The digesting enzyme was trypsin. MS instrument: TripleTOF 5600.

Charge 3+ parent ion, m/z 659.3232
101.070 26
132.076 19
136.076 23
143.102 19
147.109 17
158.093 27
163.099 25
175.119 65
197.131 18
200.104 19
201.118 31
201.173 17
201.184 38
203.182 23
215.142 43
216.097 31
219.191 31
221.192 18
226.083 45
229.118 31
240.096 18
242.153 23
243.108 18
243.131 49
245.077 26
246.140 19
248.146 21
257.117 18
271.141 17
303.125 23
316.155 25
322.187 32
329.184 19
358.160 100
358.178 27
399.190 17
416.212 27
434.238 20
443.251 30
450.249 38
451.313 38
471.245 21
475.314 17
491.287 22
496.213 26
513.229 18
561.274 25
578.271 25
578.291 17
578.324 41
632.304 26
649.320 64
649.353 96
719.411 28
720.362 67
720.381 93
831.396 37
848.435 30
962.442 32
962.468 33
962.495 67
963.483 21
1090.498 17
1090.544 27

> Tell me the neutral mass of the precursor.
(m/z − 1.00728) × 3 = 1974.948 Da.

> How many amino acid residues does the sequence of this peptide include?
17 residues long.

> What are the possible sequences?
{"IEDLSSQLQNQAAQQFR": "99%"}

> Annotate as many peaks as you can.
m/z 358.160: b3
m/z 649.353: y5
m/z 720.381: y6
m/z 175.119: y1
m/z 243.131: b2
m/z 215.142: a2
m/z 450.249: y3
m/z 831.396: y7-NH3
m/z 962.468: y8
m/z 322.187: y2
m/z 848.435: y7
m/z 443.251: a4
m/z 158.093: y1-NH3
m/z 1090.544: y9
m/z 416.212: y7-NH3^2
m/z 632.304: y5-NH3
m/z 101.070: Imm-Q
m/z 561.274: y4-NH3
m/z 471.245: b4
m/z 329.184: int SQL
m/z 271.141: int QAA

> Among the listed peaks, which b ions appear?
b2, b3 and b4.

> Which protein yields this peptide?
NAC-A/B domain-containing protein (Ahy_B10g103956, A0A444X4F5), residues 138 to 154; the same sequence is also encoded elsewhere (other genes: 1).